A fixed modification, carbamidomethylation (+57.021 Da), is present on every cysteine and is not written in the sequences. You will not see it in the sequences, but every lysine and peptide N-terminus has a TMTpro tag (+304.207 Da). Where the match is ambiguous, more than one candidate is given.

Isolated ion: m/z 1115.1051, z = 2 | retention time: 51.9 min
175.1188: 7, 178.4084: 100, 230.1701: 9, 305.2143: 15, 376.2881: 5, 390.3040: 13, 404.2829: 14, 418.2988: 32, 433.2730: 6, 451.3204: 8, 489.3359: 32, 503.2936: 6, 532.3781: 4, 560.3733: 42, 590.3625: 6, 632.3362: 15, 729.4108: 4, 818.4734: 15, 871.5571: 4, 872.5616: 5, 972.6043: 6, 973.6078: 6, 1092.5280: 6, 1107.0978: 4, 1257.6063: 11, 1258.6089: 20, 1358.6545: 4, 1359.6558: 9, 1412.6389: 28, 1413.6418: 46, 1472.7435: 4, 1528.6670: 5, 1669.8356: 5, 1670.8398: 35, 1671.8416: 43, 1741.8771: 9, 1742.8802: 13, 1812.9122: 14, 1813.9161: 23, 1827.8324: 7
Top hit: IAAPTITPGLNEDESLQR (0.99)
Modified residues: only the fixed ones
Chemical formula: C90[13C]7H162N24[15N]2O33
Error: -0.7 ppm
Intensity explained: 33%
Cleavages seen: 8 of 17
Protein match: Peripheral plasma membrane protein CASK (CASK, O14936)
Location: 857-874
Protein's organism: Homo sapiens
Observed mass: 2228.196 Da
Peak identities: b3 = 560.3733, b2 = 489.3359, b1 = 418.2988, cleaved tag = 305.2143, y5 = 632.3362, a1 = 390.3040, y11 = 1257.6063, y1 = 175.1188, b7 13C = 973.6078, b7 = 972.6043, y4 = 503.2936, y15 = 1669.8356, b6 13C = 872.5616, a3 = 532.3781, b6 = 871.5571, y12 = 1358.6545

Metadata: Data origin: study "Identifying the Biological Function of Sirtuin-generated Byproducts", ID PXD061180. Derived from Homo sapiens. Conditions of this sample: strain: HCT116; material: cell lysate; extract: soluble fraction after 48-58 °C heat gradient; multiplexed treatments: water control, O-acetyl-ADP-ribose, ADP-ribose, nicotinamide, NAD, AMP (1 mM each). Protease for the digest: trypsin. Tandem mass spectra were obtained on Orbitrap Fusion Lumos by means of HCD fragmentation.